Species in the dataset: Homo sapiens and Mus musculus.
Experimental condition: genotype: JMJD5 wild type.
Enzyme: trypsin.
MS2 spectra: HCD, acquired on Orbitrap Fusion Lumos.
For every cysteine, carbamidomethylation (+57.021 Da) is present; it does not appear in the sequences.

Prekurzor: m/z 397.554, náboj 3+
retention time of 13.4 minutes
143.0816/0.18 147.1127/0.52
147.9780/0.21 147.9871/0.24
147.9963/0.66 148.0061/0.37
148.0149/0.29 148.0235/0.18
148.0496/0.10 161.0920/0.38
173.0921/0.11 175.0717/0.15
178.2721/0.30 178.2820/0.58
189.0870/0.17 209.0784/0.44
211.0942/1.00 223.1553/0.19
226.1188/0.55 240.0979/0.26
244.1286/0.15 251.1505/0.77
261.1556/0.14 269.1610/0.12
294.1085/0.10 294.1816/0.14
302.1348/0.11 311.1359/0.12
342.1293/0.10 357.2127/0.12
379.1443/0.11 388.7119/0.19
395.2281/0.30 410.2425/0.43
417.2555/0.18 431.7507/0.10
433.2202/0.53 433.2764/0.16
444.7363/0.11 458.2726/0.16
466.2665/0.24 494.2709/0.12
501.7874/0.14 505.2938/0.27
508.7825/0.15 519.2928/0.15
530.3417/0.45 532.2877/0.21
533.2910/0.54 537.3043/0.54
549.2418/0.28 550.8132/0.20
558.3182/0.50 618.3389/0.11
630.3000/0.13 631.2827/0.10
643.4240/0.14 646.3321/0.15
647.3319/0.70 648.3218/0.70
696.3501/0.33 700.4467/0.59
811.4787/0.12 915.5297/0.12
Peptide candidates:
  TSSSQGIIRNK, probability 0.99
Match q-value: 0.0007
Protein: Cytoskeleton-associated protein 2 (CKAP2, Q8WWK9)
Location: 302-312
Species: Homo sapiens
Precursor neutral mass: 1189.640 Da
Peak annotations:
y6 700.4467
y1 147.1127
y4 530.3417
a2 161.0920
y3 417.2555
b2 189.0870
y8++ 458.2726
y2-NH3 244.1286
y5 643.4240
y2 261.1556
y9++ 501.7874
y7-NH3 811.4787
y8 915.5297